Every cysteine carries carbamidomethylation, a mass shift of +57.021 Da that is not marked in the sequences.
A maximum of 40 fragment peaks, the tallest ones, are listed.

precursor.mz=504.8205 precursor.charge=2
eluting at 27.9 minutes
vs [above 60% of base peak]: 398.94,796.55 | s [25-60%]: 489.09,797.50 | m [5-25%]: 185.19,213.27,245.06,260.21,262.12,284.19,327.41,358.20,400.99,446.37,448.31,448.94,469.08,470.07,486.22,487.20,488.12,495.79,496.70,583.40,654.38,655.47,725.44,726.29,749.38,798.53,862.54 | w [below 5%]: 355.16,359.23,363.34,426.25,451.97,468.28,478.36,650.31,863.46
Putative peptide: IVAAAHSVLK
How sure: very strong
Formula: C46H81N13O12 | Mass error: +13.6 ppm | Cleavages seen: 9 of 9 | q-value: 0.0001 | Residues the ladder does not order: none
Fragment ions: {"y8": 796.55, "y8^2": 398.94, "y8 M+1": 797.50, "y6": 654.38, "y7": 725.44, "a2": 185.19, "y9^2": 448.31, "p-18^2": 495.79, "y5": 583.40, "b2": 213.27, "y4": 446.37, "b3": 284.19, "b9": 862.54, "y7 M+1": 726.29, "a4": 327.41, "y2": 260.21, "y6 M+1": 655.47, "b8": 749.38, "b4": 355.16, "b5": 426.25, "y7^2": 363.34, "b9 M+1": 863.46, "b7": 650.31}

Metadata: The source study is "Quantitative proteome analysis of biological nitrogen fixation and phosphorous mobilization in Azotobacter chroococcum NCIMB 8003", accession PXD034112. Label-free quantitative proteomics of the free-living diazotroph Azotobacter chroococcum grown under nitrogen-fixing (diazotrophic) and/or phosphorus-mobilizing conditions. Cells were sampled at matched growth and consumption rates to compare proteome changes between conditions. The dataset was later reanalysed to test how statistical methods affect functional enrichment. Protein digestion was performed with trypsin. Instrument = Orbitrap Fusion; fragmentation = CID. Expect fragment mass errors of up to 0.5 m/z.